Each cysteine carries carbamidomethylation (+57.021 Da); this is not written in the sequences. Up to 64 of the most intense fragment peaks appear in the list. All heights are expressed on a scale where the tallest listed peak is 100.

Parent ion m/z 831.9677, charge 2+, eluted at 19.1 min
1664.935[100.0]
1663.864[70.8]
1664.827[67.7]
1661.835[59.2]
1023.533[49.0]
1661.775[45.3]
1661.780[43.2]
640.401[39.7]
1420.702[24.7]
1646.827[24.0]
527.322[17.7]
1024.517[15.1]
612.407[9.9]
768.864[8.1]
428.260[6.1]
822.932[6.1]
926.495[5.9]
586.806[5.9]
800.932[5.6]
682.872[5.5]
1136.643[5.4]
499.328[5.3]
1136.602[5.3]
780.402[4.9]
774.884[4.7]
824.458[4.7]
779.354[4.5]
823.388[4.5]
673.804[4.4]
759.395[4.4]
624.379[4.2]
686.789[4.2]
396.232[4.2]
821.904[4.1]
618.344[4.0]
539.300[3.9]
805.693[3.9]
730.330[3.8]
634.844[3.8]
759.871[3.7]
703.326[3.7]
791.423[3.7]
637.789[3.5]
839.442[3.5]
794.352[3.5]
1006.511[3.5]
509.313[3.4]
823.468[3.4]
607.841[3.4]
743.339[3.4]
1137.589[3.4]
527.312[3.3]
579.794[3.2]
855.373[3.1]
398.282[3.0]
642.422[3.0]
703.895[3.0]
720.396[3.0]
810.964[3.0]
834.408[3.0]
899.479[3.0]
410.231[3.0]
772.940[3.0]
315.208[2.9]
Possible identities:
1. GKIEVIPSKPHSSQR	fairly high
Elemental formula: C72H123N23O22 | Theoretical neutral mass: 1661.9213 Da | Precursor error: -0.3 ppm | Matched intensity: 19% | Cleavages seen: 6 of 14 | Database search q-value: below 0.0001 | Measured neutral mass: 1661.921 Da | Residues whose order the peaks leave open: G1-I3, K9-R15
Fragment matches: 509.313 b5-H2O, 527.322 b5, 612.407 a6, 618.344 y11²⁺, 640.401 b6, 682.872 y12²⁺, 823.468 prec-NH3²⁺, 839.442 y7, 926.495 y8, 1006.511 y9-NH3, 1023.533 y9, 1136.602 y10

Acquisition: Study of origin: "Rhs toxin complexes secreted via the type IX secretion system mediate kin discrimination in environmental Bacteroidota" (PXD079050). Derived from Chryseobacterium nematophagum. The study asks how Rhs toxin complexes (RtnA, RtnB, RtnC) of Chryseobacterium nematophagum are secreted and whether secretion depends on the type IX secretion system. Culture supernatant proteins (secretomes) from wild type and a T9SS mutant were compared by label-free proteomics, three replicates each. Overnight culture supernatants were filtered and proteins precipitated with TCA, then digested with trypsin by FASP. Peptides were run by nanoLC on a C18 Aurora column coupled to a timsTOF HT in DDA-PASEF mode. Recorded for this sample: material: culture supernatant (secreted proteins); time: overnight culture; extract: TCA precipitation. Digestion: trypsin. Instrument for these spectra: timsTOF HT.